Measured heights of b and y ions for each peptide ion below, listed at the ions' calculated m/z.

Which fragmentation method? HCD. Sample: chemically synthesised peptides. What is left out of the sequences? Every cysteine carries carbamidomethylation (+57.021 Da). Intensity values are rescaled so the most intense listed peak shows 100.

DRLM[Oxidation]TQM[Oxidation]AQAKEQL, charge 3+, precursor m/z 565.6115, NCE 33
132.102 61 y1
260.160 17 y2
266.631 17 b4 2+
272.135 19 b2
317.155 31 b5 2+
381.184 44 b6 2+
385.219 25 b3
454.702 97 b7 2+
467.737 6 y8 2+
490.220 14 b8 2+
517.298 42 y4
532.255 100 b4
588.335 75 y5
589.768 8 b10 2+
633.302 47 b5
716.394 28 y6
718.337 31 b12 2+
761.361 86 b6
782.366 17 b13 2+
787.431 39 y7
908.396 17 b7
934.466 17 y8
979.434 11 b8
1107.492 3 b9
1178.529 8 b10

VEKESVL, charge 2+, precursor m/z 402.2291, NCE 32
132.102 100 y1
229.118 22 b2
231.170 8 y2
287.148 3 b5 2+
357.213 12 b3
447.245 3 y4
486.256 14 b4
573.288 42 b5
575.340 41 y5
672.356 10 b6
704.383 29 y6

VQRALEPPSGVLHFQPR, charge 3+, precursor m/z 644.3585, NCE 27
175.119 6 y1
228.134 2 b2
272.172 9 y2
284.682 2 b5 2+
342.682 33 y5 2+
349.203 4 b6 2+
384.235 4 b3
397.730 23 b7 2+
399.224 22 y6 2+
400.230 12 y3
446.256 4 b8 2+
448.759 4 y7 2+
477.269 12 y8 2+
489.772 5 b9 2+
518.283 20 b10 2+
520.785 2 y9 2+
547.299 47 y4
567.817 22 b11 2+
568.357 6 b5
569.312 11 y10 2+
617.838 100 y11 2+
624.359 11 b12 2+
682.359 2 y12 2+
684.358 67 y5
692.888 27 b13 2+
697.399 85 b6
766.423 10 b14 2+
774.420 2 y14 2+
794.452 5 b7
797.442 35 y6
830.452 15 b15 2+
852.471 3 y15 2+
896.510 3 y7
916.500 2 y16 2+
953.532 9 y8
978.537 3 b9
1035.558 19 b10
1040.564 15 y9
1134.627 19 b11
1137.616 12 y10
1234.669 3 y11
1247.711 18 b12

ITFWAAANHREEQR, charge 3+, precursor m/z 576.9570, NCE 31
175.119 6 y1
215.139 22 b2
303.178 16 y2
362.207 2 b3
427.715 2 y6 2+
432.220 2 y3
484.736 3 y7 2+
520.255 8 y8 2+
548.287 2 b4
555.774 32 y9 2+
561.263 2 y4
591.292 100 y10 2+
619.324 1 b5
684.332 85 y11 2+
757.866 92 y12 2+
808.390 42 y13 2+